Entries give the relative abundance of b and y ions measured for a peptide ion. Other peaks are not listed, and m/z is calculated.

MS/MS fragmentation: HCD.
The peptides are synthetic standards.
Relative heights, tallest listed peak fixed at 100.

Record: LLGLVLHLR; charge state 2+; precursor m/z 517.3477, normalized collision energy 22
175.1190:7 = y1
227.1754:35 = b2
284.1969:17 = b3
288.2030:8 = y2
319.2108:3 = y5++
375.7529:4 = y6++
397.2809:15 = b4
404.2636:68 = y7++
425.2619:16 = y3
460.8056:34 = y8++
496.3493:15 = b5
538.3460:37 = y4
609.4334:5 = b6
637.4144:43 = y5
746.4923:5 = b7
750.4985:7 = y6
807.5200:100 = y7
859.5764:3 = b8
920.6040:5 = y8

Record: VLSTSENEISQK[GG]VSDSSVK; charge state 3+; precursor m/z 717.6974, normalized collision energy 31
147.1128:18 = y1
213.1598:91 = b2
246.1812:10 = y2
300.1918:12 = b3
333.2133:12 = y3
420.2453:33 = y4
482.2589:10 = y8++
535.2722:20 = y5
546.2882:5 = y9++
589.8042:23 = y10++
622.3043:93 = y6
646.3463:9 = y11++
710.8676:6 = y12++
721.3727:62 = y7
731.3570:4 = b7
767.8890:15 = y13++
832.4103:14 = y14++
860.3996:5 = b8
875.9263:36 = y15++
926.4501:23 = y16++
963.5106:39 = y8
969.9662:100 = y17++
1026.5082:15 = y18++
1091.5691:19 = y9
1178.6012:92 = y10
1291.6852:27 = y11
1420.7278:9 = y12
1534.7708:6 = y13

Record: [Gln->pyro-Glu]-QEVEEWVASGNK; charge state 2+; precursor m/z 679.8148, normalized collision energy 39
147.1128:29 = y1
241.0819:48 = b2
261.1557:22 = y2
318.1772:41 = y3
340.1503:68 = b3
405.2092:83 = y4
469.1929:25 = b4
476.2463:100 = y5
575.3148:51 = y6
598.2355:10 = b5
761.3940:37 = y7
784.3148:7 = b6
890.4366:14 = y8
1019.4792:10 = y9

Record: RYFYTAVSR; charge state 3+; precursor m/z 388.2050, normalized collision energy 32
175.1190:100 = y1
262.1510:54 = y2
320.1717:32 = b2
361.2194:74 = y3
432.2565:80 = y4
467.2401:94 = b3
533.3042:38 = y5
630.3035:38 = b4
731.3511:9 = b5